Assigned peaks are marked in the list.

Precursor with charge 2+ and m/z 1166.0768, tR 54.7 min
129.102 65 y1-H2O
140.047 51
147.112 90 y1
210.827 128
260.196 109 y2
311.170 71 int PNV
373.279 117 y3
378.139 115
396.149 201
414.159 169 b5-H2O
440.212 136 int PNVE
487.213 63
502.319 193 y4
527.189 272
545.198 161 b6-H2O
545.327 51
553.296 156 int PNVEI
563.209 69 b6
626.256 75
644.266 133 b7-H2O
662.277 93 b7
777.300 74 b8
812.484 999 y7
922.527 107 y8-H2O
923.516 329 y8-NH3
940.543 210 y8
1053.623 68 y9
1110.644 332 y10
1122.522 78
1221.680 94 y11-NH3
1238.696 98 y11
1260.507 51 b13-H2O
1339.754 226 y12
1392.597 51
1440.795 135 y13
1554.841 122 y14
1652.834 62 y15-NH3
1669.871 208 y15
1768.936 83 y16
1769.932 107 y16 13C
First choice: EGGSTMVDNTTQGIQPNVEILK - confident
Mods: none
Elemental formula: C97H163N27O37S
Calculated monoisotopic mass: 2330.1424 Da
Precursor error: -1.4 ppm
Matched intensity: 82%
Cleavages seen: 14 of 21
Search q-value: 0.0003
From protein: Phosphotriesterase-related protein-like (LOC116288814, A0A6P8H7Q8)
Order taken from the database: E1-M6, P16-V18

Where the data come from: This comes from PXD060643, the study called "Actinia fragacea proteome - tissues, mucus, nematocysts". The sample derives from Actinia fragacea. Sample conditions: extract: SDT buffer protein extract, trypsin digest. The protein sample was treated with trypsin for digestion. Data were collected on Q Exactive HF.